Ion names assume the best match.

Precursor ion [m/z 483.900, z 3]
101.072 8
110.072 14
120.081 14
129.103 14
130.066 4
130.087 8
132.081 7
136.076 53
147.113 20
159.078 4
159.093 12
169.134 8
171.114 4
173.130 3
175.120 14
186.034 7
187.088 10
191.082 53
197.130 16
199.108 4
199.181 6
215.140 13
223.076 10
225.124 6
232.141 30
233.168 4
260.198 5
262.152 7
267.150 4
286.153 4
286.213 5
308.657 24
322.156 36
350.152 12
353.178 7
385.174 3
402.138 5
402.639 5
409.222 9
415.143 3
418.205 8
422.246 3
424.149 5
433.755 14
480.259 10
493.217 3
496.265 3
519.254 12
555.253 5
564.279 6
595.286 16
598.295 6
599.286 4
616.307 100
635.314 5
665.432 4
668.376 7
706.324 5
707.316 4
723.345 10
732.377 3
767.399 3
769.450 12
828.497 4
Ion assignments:
101.072,immonium Q
136.076,immonium Y
175.120,y1
322.156,y2
418.205,y3-NH3
555.253,b5
564.279,y4
635.314,y5
668.376,y6-CH4SO
732.377,y6
Best match: SPQNQYPAELM[+15.9949]R (prob. 0.99)
Mods: oxidation on M11; Backbone bonds with an ion: 6 of 11; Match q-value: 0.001

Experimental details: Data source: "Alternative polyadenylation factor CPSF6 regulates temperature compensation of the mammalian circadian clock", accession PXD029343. Material from Homo sapiens was analysed. Sample details: strain: U-2 OS; material: cells. Digestion enzyme: trypsin. Instrument: Q Exactive HF, HCD.